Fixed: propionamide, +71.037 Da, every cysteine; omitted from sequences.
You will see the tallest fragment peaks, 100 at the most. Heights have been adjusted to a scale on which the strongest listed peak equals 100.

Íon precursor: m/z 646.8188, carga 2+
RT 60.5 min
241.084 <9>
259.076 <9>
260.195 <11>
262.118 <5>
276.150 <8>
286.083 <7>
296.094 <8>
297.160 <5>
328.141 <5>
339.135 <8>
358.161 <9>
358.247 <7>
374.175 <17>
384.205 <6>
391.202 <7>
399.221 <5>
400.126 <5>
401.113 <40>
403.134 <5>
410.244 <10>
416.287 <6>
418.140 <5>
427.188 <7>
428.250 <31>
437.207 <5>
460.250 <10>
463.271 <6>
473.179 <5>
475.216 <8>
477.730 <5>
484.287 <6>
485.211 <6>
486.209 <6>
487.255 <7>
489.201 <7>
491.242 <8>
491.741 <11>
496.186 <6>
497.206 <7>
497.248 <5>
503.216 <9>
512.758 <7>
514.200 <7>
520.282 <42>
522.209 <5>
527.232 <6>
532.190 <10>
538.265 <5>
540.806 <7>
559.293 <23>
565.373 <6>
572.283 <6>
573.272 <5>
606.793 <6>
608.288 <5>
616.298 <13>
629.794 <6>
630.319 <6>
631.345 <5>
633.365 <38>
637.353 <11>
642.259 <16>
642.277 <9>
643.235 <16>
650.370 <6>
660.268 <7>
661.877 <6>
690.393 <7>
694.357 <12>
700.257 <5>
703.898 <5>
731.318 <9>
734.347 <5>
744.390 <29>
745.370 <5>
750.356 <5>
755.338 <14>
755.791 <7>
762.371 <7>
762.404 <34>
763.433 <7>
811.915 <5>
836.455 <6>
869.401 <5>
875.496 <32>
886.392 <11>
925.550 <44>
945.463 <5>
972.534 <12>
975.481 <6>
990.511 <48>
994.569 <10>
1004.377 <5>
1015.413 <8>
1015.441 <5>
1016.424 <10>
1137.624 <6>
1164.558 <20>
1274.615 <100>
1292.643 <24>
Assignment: QCDLEIMEIK
Probability: 0.99
Not ruled out: none
Precursor error: +6.1 ppm
Cleavages seen: 7 of 9
Protein: Intersectin-2 (ITSN2, Q9NZM3)
Residues: 529-538
Neutral mass: 1291.623 Da
Stretches of unproven order: M7-E8, I9-K10
Ions assigned:
260.195 → y2
286.083 → b2-17
358.161 → DLE internal
374.175 → EIM internal
400.126 → b3-18
401.113 → b3-17
418.140 → b3
487.255 → y8-17^2+
503.216 → EIME internal
514.200 → b4-17
520.282 → y4
633.365 → y5
642.259 → b5-18
643.235 → b5-17
660.268 → b5
744.390 → y6-18
745.370 → y6-17
755.338 → b6-18
762.404 → y6
875.496 → y7
886.392 → b7-18
990.511 → y8
1015.413 → b8-18
1016.424 → b8-17
1164.558 → y9

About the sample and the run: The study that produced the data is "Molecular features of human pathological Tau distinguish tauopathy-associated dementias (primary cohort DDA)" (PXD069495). Biological source: Homo sapiens. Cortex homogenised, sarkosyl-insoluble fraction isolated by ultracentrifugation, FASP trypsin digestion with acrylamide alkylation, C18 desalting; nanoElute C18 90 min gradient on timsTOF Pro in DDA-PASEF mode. Protease for the digest: trypsin. Mass spectrometer used: timsTOF Pro.